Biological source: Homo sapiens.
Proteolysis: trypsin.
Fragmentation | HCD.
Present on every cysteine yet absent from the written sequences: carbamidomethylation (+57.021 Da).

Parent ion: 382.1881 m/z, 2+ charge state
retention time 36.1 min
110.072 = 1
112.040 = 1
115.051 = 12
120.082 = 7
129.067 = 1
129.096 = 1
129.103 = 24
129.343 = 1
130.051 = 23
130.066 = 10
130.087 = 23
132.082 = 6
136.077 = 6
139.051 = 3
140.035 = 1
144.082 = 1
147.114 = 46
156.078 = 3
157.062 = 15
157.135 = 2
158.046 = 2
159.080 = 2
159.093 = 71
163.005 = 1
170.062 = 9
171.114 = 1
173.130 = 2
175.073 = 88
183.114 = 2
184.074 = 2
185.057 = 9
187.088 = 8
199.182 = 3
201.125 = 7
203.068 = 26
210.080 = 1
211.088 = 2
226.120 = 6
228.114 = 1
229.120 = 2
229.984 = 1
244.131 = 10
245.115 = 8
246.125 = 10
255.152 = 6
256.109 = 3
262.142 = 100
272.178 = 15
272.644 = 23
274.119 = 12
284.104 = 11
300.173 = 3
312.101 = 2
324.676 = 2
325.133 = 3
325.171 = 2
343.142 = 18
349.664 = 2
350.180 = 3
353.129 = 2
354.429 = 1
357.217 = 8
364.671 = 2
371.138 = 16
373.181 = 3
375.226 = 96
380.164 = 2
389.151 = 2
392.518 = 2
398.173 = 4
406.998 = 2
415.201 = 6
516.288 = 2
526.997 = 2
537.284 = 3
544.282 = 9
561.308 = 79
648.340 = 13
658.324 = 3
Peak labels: 147.114 is y1; 262.142 is y2; 375.226 is y3; 561.308 is y4; 648.340 is y5; 324.676 is y5++; 203.068 is b2; 389.151 is b3; 129.103 is y1-H2O; 130.087 is y1-NH3; 244.131 is y2-H2O; 245.115 is y2-NH3; 357.217 is y3-H2O; 544.282 is y4-NH3; 272.644 is y4-NH3++; 185.057 is b2-H2O; 371.138 is b3-H2O; 175.073 is a2; 373.181 is precursor-H2O++; 201.125 is internal LD-CO; 229.120 is internal LD; 246.125 is internal SW-CO; 256.109 is internal SW-H2O; 272.178 is internal WL-CO; 274.119 is internal SW; 300.173 is internal WL; 415.201 is internal WLD; 159.093 is W immonium
Best hit: DSWLDK 65%; DSWIDK 30%
Precursor neutral mass: 762.362 Da